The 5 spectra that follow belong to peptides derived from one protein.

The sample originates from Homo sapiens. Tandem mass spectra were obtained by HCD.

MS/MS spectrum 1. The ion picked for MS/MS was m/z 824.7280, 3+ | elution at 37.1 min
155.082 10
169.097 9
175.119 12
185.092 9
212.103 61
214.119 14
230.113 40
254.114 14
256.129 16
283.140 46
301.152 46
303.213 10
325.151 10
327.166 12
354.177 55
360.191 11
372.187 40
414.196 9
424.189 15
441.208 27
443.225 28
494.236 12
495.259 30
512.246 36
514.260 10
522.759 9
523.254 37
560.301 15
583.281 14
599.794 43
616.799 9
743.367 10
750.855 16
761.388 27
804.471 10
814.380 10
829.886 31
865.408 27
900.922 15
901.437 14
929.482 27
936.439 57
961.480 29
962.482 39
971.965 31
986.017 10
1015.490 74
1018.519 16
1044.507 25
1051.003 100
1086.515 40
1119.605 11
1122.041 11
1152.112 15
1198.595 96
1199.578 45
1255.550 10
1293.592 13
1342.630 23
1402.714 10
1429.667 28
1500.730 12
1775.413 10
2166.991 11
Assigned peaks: 175.12 = y_1 | 303.21 = y_2 | 761.39 = y_8 | 1044.51 = y_11 | 522.76 = y_11(2+) | 599.79 = y_13(2+) | 1342.63 = y_15 | 1429.67 = y_16 | 750.86 = y_17(2+) | 829.89 = y_19(2+) | 865.41 = y_20(2+) | 900.92 = y_21(2+) | 936.44 = y_22(2+) | 971.97 = y_23(2+) | 1015.49 = y_24(2+) | 1051.00 = y_25(2+) | 1086.52 = y_26(2+) | 1122.04 = y_27(2+) | 230.11 = b_3 | 301.15 = b_4 | 372.19 = b_5 | 443.23 = b_6 | 743.37 = b_10 | 901.44 = b_12 | 212.10 = b_3-18 | 283.14 = b_4-18 | 354.18 = b_5-18 | 512.25 = b_7-18 | 583.28 = b_8-18 | 155.08 = internal PG | 185.09 = internal SP | 214.12 = internal AAA
Call: ASAAAASAAAASAASGSPGPGEGSAGGEKR - high, 99%

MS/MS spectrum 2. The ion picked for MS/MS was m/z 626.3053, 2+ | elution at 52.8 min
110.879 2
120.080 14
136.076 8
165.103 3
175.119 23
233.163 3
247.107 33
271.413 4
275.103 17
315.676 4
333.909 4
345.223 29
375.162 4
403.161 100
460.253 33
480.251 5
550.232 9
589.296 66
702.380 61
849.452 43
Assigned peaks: 175.12 = y_1 | 345.22 = y_3 | 460.25 = y_4 | 589.30 = y_5 | 702.38 = y_6 | 849.45 = y_7 | 275.10 = b_2 | 403.16 = b_3 | 550.23 = b_4 | 480.25 = y_8-18(2+) | 247.11 = a_2 | 375.16 = a_3 | 120.08 = F immonium | 136.08 = Y immonium
Call: [-17.0265]-QYQFLEDAVR - high, 99%

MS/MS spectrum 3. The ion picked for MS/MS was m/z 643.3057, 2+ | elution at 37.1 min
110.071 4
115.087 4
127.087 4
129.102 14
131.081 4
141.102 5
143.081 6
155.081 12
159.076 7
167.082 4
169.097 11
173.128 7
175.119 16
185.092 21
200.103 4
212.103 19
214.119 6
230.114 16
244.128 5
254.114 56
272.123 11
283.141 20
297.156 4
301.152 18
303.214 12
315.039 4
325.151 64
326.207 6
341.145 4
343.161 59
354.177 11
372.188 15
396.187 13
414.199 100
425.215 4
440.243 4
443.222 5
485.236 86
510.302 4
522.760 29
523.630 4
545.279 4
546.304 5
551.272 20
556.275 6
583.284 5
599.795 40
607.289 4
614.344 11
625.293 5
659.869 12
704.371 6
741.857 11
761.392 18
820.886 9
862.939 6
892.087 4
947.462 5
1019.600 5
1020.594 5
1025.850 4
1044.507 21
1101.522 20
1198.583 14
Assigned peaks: 175.12 = y_1 | 303.21 = y_2 | 546.30 = y_5 | 704.37 = y_7 | 761.39 = y_8 | 947.46 = y_10 | 1044.51 = y_11 | 522.76 = y_11(2+) | 1101.52 = y_12 | 551.27 = y_12(2+) | 1198.58 = y_13 | 599.80 = y_13(2+) | 185.09 = b_2 | 396.19 = b_5 | 372.19 = y_8-18(2+) | 167.08 = b_2-18 | 214.12 = a_3 | 212.10 = internal GPG | 341.15 = internal GPGE
Call: SPGPGEGSAGGEKR - fairly high, 90%

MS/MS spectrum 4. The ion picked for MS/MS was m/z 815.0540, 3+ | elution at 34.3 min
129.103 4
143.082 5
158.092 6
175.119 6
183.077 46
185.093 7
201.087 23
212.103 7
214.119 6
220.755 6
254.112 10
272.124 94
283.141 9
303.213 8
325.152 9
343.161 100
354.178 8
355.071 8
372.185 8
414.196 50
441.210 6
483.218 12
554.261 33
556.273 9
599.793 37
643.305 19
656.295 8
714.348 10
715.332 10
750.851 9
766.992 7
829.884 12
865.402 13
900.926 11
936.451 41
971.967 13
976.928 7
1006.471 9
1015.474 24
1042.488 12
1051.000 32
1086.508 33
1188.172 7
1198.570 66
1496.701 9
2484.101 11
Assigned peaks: 175.12 = y_1 | 303.21 = y_2 | 1198.57 = y_13 | 599.79 = y_13(2+) | 715.33 = y_16(2+) | 750.85 = y_17(2+) | 829.88 = y_19(2+) | 865.40 = y_20(2+) | 900.93 = y_21(2+) | 936.45 = y_22(2+) | 971.97 = y_23(2+) | 1015.47 = y_24(2+) | 1051.00 = y_25(2+) | 1086.51 = y_26(2+) | 201.09 = b_2 | 272.12 = b_3 | 343.16 = b_4 | 414.20 = b_5 | 643.31 = b_8 | 714.35 = b_9 | 1496.70 = b_19 | 158.09 = y_1-17 | 1006.47 = y_24-18(2+) | 1042.49 = y_25-17(2+) | 183.08 = b_2-18 | 254.11 = b_3-18 | 325.15 = b_4-18 | 483.22 = b_6-18 | 554.26 = b_7-18 | 143.08 = internal AA | 185.09 = internal SP | 212.10 = internal GPG | 214.12 = internal AAA | 372.19 = internal GGEK
Call: [+42.0106]-SAAAASAAAASAASGSPGPGEGSAGGEKR - high, 99%

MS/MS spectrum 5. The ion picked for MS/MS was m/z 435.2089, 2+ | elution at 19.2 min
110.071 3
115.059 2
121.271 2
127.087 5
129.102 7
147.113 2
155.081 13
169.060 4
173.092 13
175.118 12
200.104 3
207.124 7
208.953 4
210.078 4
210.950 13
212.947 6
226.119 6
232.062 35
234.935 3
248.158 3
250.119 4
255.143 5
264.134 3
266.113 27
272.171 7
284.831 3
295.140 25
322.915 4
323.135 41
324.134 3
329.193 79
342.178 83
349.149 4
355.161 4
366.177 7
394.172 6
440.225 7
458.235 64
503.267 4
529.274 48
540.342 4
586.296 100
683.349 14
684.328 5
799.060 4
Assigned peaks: 175.12 = y_1 | 272.17 = y_2 | 329.19 = y_3 | 458.24 = y_4 | 529.27 = y_5 | 586.30 = y_6 | 683.35 = y_7 | 342.18 = y_7(2+) | 255.14 = y_2-17 | 440.23 = y_4-18 | 169.06 = b_2-18 | 266.11 = b_3-18 | 323.14 = b_4-18 | 394.17 = b_5-18 | 127.09 = internal GP-28 | 155.08 = internal GP | 226.12 = internal PGA | 355.16 = internal PGAE
Call: EGPGAEGPR - high, 99%

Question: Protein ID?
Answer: Transcription intermediary factor 1-beta (TRIM28, Q13263).

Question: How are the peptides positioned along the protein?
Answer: ASAAAASAAAASAASGSPGPGEGSAGGEKR (3-32), SAAAASAAAASAASGSPGPGEGSAGGEKR (4-32), SPGPGEGSAGGEKR (19-32), QYQFLEDAVR (241-250), EGPGAEGPR (583-591).

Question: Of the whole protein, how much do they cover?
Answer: They cover 49 of 835 residues (6%).